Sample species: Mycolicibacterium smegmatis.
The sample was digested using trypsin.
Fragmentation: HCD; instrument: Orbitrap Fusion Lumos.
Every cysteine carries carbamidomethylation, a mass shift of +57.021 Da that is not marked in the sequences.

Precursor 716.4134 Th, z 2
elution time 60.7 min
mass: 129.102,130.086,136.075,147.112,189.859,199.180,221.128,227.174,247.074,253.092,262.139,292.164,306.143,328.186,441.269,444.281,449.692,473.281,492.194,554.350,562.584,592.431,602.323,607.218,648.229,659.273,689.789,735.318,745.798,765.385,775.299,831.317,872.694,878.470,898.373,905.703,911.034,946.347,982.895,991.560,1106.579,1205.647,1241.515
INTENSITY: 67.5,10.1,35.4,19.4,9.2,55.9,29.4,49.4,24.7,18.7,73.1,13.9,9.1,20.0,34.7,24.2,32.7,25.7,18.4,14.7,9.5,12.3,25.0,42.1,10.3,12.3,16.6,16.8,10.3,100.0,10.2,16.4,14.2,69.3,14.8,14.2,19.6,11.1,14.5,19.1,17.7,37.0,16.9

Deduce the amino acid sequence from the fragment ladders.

Converting the precursor at m/z 716.4134 (2+) to neutral mass gives 1430.812 Da.

y series, C-terminal end first, starting from the mass of water plus a proton (19.018):
y(n) 473.281: +454.263 = residues left unassigned
y(n) 602.323: +129.042 = E
y(n) 765.385: +163.062 = Y
y(n) 878.470: +113.085 = L/I
y(n) 991.560: +113.090 = L/I
y(n) 1106.579: +115.019 = D
y(n) 1205.647: +99.068 = V
What is left from the last y ion to MH+: 226.17 = perhaps L/I + L/I

From a start of one proton (1.007), the b ions read from the N-terminal end:
b2 227.174: +226.167 = perhaps L/I + L/I
b4 441.269: +214.095 = a gap that could be D + V
b5 554.350: +113.081 = L/I

Partial sequence: <226.167>VDLLYE<454.263>. Any L could be I.

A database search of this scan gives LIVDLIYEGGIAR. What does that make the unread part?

226.167 = LI (calculated 226.168)
454.263 = GGIAR (calculated 454.265)
Whole peptide: calculated 1430.813 Da, measured 1430.812.

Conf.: confident
Fragment assignments:
* 765.385 = y7
* 878.470 = y8
* 199.180 = a2
* 227.174 = b2
* 1205.647 = y11
* 136.075 = Imm-Y
* 441.269 = b4
* 473.281 = y5
* 602.323 = y6
* 328.186 = internal IVD
* 991.560 = y9
* 1106.579 = y10
* 554.350 = b5